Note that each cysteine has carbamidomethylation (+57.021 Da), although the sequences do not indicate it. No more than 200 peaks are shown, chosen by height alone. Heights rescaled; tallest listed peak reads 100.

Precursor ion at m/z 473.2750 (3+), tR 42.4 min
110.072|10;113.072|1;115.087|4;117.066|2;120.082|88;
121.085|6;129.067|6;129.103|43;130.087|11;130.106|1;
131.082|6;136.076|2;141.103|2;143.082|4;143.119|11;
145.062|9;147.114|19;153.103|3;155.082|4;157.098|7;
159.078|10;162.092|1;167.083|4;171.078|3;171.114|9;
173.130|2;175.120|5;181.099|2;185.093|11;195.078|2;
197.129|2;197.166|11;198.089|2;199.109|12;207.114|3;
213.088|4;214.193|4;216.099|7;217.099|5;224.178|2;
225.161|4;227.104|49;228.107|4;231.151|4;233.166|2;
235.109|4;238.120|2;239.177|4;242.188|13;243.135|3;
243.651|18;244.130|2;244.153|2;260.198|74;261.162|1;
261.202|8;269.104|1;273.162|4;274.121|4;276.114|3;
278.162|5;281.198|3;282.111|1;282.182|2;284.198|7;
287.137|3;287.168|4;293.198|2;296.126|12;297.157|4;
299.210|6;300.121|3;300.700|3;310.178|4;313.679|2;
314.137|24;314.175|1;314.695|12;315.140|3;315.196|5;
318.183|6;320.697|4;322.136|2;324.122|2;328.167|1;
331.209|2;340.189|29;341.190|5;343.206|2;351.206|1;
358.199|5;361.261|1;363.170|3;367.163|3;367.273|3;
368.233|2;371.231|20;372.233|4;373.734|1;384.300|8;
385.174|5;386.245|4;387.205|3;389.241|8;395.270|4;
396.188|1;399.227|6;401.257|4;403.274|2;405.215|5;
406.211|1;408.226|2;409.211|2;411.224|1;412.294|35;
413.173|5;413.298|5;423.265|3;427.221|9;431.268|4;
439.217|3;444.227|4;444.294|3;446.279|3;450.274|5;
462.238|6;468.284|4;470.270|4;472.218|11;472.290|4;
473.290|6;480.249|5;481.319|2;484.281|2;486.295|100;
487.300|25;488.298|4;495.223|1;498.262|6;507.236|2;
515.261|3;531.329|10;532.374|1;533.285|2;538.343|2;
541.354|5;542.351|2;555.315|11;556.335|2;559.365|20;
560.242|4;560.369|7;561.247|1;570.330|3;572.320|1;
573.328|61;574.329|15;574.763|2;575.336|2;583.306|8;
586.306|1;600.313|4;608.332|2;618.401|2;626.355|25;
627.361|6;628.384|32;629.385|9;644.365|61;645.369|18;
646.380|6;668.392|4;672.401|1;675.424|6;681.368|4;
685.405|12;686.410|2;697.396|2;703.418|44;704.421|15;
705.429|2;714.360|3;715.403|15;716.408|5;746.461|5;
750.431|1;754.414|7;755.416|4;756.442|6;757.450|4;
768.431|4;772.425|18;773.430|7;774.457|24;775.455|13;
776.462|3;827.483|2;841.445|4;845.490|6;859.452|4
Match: KLGLFSGAASPELK
Reliability: 99%
Modifications: none
Calculated mass: 1416.7977 Da
Precursor error: +3.9 ppm
Explained intensity: 82%
Marked peaks: [(115.087, "internal AA-CO"), (117.066, "internal SG-CO"), (120.082, "immonium F"), (121.085, "immonium F isotope"), (129.067, "internal GA"), (129.103, "y1-H2O"), (130.087, "y1-NH3"), (130.106, "y1-H2O isotope"), (131.082, "internal AS-CO"), (141.103, "b3-H2O^2"), (143.082, "internal AA"), (143.119, "internal LG-CO"), (145.062, "internal SG"), (147.114, "y1"), (157.098, "internal SP-CO"), (159.078, "internal AS"), (167.083, "internal SP-H2O"), (171.114, "internal LG"), (185.093, "internal SP"), (198.089, "internal SGA-H2O"), (199.109, "internal PE-CO"), (207.114, "internal FS-CO"), (214.193, "a2"), (216.099, "internal SGA"), (217.099, "internal FS-H2O"), (224.178, "b2-H2O"), (225.161, "b2-NH3"), (227.104, "internal PE"), (228.107, "internal PE isotope"), (233.166, "internal LF-CO"), (235.109, "internal FS"), (242.188, "b2"), (243.135, "internal EL"), (243.651, "y4^2"), (244.153, "y4^2 isotope"), (260.198, "y2"), (261.162, "internal LF"), (261.202, "y2 isotope"), (278.162, "y5-H2O^2"), (281.198, "b3-H2O"), (282.182, "b3-NH3"), (284.198, "internal LGL"), (287.137, "internal SGAA"), (287.168, "y5^2"), (296.126, "internal SPE-H2O"), (299.210, "b3"), (313.679, "y6-H2O^2"), (314.137, "internal SPE"), (314.175, "y6-NH3^2"), (314.695, "b6-H2O^2"), (315.140, "internal SPE isotope"), (315.196, "b6-H2O^2 isotope"), (318.183, "internal GLF"), (340.189, "internal PEL"), (341.190, "internal PEL isotope"), (343.206, "b7-H2O^2"), (363.170, "internal FSGA"), (371.231, "y3-H2O"), (372.233, "y3-H2O isotope"), (384.300, "a4"), (385.174, "internal ASPE"), (389.241, "y3"), (395.270, "b4-NH3"), (405.215, "internal GLFS"), (412.294, "b4"), (413.298, "b4 isotope"), (427.221, "internal SPEL"), (431.268, "internal LGLF"), (468.284, "y4-H2O"), (486.295, "y4"), (487.300, "y4 isotope"), (541.354, "b5-H2O"), (555.315, "y5-H2O"), (559.365, "b5"), (560.369, "b5 isotope"), (573.328, "y5"), (574.329, "y5 isotope"), (575.336, "y5 2nd isotope"), (626.355, "y6-H2O"), (627.361, "y6-H2O isotope"), (628.384, "b6-H2O"), (629.385, "b6-H2O isotope"), (644.365, "y6"), (645.369, "y6 isotope"), (675.424, "a7"), (685.405, "b7-H2O"), (686.410, "b7-H2O isotope"), (697.396, "y7-H2O"), (703.418, "b7"), (704.421, "b7 isotope"), (705.429, "b7 2nd isotope"), (715.403, "y7"), (716.408, "y7 isotope"), (746.461, "a8"), (754.414, "y8-H2O"), (755.416, "y8-H2O isotope"), (756.442, "b8-H2O"), (757.450, "b8-H2O isotope"), (772.425, "y8"), (773.430, "y8 isotope"), (774.457, "b8"), (775.455, "b8 isotope"), (776.462, "b8 2nd isotope"), (827.483, "b9-H2O"), (841.445, "y9-H2O"), (845.490, "b9"), (859.452, "y9")]

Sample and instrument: Source organism: Homo sapiens. The technique used to fragment the peptides was HCD.